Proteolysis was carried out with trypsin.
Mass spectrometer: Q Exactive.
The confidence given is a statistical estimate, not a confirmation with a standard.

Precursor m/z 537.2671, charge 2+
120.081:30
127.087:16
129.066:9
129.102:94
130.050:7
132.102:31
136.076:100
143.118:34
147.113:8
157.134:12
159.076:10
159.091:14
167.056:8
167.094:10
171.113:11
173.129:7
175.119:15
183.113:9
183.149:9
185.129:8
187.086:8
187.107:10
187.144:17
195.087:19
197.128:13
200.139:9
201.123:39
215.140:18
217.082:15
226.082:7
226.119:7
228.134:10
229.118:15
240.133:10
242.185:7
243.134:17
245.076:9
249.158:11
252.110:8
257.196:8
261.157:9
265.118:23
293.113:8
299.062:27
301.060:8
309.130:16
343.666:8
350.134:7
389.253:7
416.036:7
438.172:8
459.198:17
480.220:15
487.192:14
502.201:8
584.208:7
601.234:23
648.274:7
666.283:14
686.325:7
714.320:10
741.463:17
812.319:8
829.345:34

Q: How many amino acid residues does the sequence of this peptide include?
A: 9 residues in total.

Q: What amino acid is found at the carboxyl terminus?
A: L/I, leucine or isoleucine.

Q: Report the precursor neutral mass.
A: Subtract 1.00728 from the m/z and multiply the result by 2: 1072.520 Da.

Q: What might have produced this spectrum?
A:
* YEGHNIDIL, 99%

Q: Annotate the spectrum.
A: 132.10 y1 | 136.08 Imm-Y | 265.12 a2 | 293.11 b2 | 309.13 internal GHN | 350.13 b3 | 438.17 internal EGHN | 459.20 a4 | 480.22 internal HNID | 487.19 b4 | 584.21 b5-NH3 | 601.23 b5 | 686.33 a6 | 714.32 b6 | 812.32 b7-NH3 | 829.35 b7

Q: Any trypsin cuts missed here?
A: No site was missed.